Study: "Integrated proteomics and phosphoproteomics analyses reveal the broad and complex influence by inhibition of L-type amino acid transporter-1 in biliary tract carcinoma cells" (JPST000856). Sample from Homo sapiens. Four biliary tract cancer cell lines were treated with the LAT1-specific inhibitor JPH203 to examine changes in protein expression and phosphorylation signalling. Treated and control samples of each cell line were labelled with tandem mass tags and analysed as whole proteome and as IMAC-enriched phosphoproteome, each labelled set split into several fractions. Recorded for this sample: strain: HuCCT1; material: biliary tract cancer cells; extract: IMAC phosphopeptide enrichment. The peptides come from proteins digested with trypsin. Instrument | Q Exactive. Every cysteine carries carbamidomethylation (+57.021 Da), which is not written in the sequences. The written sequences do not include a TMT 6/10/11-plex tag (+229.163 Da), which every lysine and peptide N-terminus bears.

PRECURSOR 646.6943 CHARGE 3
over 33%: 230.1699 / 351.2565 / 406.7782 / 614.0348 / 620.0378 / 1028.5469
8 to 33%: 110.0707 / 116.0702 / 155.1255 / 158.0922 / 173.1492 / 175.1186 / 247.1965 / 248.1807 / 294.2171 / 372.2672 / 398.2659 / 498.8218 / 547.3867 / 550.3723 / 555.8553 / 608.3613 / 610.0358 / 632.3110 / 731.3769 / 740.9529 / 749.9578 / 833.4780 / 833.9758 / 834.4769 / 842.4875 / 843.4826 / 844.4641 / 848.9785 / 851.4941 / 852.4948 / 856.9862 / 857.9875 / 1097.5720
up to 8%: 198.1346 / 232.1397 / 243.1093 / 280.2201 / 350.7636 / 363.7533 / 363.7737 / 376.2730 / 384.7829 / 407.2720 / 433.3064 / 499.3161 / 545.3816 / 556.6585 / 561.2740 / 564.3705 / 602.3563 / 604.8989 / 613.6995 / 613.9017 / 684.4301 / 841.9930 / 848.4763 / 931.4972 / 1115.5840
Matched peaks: 158.0922 = y1-NH3 | 175.1186 = y1 | 230.1699 = cleaved tag | 232.1397 = y2 | 294.2171 = b1 2+ | 363.7533 = b2-NH3 2+ | 372.2672 = b2 2+ | 406.7782 = b3-H3PO4 2+ | 498.8218 = b5-H3PO4 2+ | 561.2740 = y5 | 604.8989 = b7-H3PO4 2+ | 614.0348 = parent-H3PO4 3+ | 632.3110 = y6 | 731.3769 = y7 | 740.9529 = b10-H3PO4 2+ | 844.4641 = y8 | 931.4972 = y9 | 1028.5469 = y10 | 1097.5720 = y11-H3PO4
First choice: KRS(ph)PSIVASNQGR - high
Molecular formula: C73[13C]8H143N24[15N]2O26P
Monoisotopic mass: 1937.0614 Da
Cleavages seen: 10 of 12
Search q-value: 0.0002
Source protein: Actin filament-associated protein 1-like 1 (AFAP1L1, Q8TED9)
Position in protein: 743-755
Species: Homo sapiens
Order taken from the database: S9-Q11